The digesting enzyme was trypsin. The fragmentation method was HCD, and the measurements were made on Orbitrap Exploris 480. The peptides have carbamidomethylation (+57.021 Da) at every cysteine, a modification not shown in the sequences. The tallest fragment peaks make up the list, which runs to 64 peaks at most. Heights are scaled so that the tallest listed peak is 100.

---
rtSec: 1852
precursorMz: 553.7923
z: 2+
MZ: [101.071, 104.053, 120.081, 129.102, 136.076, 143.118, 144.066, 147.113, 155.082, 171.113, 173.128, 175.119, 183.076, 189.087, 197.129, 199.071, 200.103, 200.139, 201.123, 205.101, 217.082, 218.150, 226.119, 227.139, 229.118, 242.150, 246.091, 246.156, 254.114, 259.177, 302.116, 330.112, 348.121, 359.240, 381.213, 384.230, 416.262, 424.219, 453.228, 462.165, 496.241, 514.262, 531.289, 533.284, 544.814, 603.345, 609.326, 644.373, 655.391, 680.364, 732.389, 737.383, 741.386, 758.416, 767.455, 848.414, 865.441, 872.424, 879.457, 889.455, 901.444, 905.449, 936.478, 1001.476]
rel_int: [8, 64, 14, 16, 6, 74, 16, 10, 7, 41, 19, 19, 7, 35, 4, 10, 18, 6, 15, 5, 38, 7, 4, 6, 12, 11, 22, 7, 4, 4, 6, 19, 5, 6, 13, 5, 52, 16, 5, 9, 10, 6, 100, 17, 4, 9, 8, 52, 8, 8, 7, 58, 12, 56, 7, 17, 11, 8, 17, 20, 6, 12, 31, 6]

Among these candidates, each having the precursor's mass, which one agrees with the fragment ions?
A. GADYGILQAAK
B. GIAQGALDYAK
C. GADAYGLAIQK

B; GIAQGALDYAK. Number of matched b and y ions: 3 for A, 11 for B and 1 for C.

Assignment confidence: 90%
Fragment assignments: 101.07 immonium Q, 129.10 y1-H2O, 136.08 immonium Y, 143.12 a2, 147.11 y1, 171.11 b2, 200.14 y2-H2O, 201.12 y2-NH3, 218.15 y2, 242.15 b3, 381.21 y3, 424.22 y8-H2O 2+, 496.24 y4, 609.33 y5, 680.36 y6, 737.38 y7, 848.41 y8-NH3, 865.44 y8, 872.42 b9-NH3, 936.48 y9